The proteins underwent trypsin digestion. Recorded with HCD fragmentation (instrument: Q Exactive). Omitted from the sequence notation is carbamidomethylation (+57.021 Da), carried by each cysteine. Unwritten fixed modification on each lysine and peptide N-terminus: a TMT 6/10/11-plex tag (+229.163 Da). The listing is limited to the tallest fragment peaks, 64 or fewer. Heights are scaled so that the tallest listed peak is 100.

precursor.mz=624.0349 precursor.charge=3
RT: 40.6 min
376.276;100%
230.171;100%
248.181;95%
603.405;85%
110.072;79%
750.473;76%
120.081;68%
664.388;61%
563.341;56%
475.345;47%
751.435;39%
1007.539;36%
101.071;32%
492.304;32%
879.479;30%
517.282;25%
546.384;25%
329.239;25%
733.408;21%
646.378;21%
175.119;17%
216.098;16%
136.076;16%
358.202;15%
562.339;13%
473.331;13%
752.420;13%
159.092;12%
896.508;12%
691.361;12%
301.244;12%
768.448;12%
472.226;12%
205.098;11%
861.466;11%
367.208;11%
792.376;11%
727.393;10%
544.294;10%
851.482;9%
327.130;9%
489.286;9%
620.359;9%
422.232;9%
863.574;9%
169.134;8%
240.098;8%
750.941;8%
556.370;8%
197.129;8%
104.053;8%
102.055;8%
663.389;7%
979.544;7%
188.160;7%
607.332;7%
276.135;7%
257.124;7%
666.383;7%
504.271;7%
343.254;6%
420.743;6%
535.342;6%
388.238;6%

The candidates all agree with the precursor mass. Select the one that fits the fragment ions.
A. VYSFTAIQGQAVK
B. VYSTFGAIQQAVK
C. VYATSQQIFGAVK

Candidate C, VYATSQQIFGAVK. Per candidate, the matched b and y ions number 6 for A, 6 for B and 11 for C.

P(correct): 0.99
Annotated peaks:
376.276 → y1
230.171 → whole tag
603.405 → y4
750.473 → y5
120.081 → imm. F
664.388 → b4
563.341 → b3
475.345 → y2
1007.539 → b7
101.071 → imm. Q
492.304 → b2
879.479 → b6
517.282 → QQIF internal
546.384 → y3
329.239 → b1
733.408 → b5-H2O
646.378 → b4-H2O
216.098 → SQ internal
136.076 → imm. Y
301.244 → a1
205.098 → FG internal
861.466 → b6-H2O
851.482 → a6
979.544 → a7
276.135 → FGA internal
257.124 → QQ internal
535.342 → a3